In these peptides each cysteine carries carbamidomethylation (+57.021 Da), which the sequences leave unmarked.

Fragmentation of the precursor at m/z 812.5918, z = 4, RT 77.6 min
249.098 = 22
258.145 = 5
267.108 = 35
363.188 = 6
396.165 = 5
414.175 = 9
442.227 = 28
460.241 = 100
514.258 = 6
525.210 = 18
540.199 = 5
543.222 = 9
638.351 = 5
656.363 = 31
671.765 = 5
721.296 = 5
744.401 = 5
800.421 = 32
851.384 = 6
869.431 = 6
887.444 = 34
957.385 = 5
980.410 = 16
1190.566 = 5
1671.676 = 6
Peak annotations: y3 +SEK at 363.188 | y4 +P at 460.241 | y6 +PV at 656.363 | y8 +GS at 800.421 | y9 +S at 887.444 | b2 +EH at 267.108 | b3 +F at 414.175 | b4 +E at 543.222 | b17++ at 980.410 | y2-H2O at 258.145 | y4-H2O at 442.227 | y6-H2O at 638.351 | y9-H2O at 869.431 | y11-H3PO4++ at 514.258 | y12-H3PO4 at 1190.566 | y16-H2O at 1671.676 | b2-H2O at 249.098 | b3-H2O at 396.165 | b4-H2O at 525.210 | b11-H2O++ at 671.765 | b12-H2O++ at 721.296
Top hit: EHFEPEDDHSHVVGSQEYS(+79.97)ASGSPVPSEK
Assignment confidence: 80%
Observed mass: 3246.338 Da

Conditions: Sample organism: Caenorhabditis elegans. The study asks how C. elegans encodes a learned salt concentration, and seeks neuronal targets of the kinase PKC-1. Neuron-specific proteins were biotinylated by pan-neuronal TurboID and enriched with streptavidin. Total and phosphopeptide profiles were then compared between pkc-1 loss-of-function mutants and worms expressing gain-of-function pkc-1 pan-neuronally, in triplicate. The peptides result from digestion with trypsin. For these measurements the instrument was Q Exactive HF and fragmentation was done by HCD.